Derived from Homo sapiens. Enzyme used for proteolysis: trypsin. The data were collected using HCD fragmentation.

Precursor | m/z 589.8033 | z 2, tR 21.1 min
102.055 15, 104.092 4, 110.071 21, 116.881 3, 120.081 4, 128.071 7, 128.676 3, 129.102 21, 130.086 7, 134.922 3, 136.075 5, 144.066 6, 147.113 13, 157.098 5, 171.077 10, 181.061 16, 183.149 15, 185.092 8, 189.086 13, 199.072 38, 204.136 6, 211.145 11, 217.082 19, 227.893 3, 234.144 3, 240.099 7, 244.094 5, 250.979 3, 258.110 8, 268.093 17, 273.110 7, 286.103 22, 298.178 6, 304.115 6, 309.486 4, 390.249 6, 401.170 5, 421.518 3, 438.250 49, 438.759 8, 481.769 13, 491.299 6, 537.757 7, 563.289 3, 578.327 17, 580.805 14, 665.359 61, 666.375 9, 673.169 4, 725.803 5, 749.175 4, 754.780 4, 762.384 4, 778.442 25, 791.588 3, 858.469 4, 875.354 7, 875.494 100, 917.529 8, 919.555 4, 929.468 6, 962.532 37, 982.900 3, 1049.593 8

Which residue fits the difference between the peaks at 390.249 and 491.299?
Measured gap 101.050 versus residue mass 101.048: a match to threonine (T).

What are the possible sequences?
- [Acetyl]-SSSPLSSTRSK, 99%

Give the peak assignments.
147.113 y1 | 234.144 y2 | 390.249 y3 | 491.299 y4 | 578.327 y5 | 665.359 y6 | 778.442 y7 | 875.494 y8 | 438.250 y8^2 | 962.532 y9 | 481.769 y9^2 | 217.082 b2 | 304.115 b3 | 401.170 b4 | 129.102 y1-18 | 130.086 y1-17 | 858.469 y8-17 | 199.072 b2-18 | 286.103 b3-18 | 102.055 a1 | 189.086 a2 | 580.805 precursor-18^2 | 157.098 SP-28 internal | 183.149 PL-28 internal | 185.092 SP internal | 211.145 PL internal | 298.178 SPL internal

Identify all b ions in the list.
b2, b3 and b4.

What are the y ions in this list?
y1, y2, y3, y4, y5, y6, y7, y8 and y9.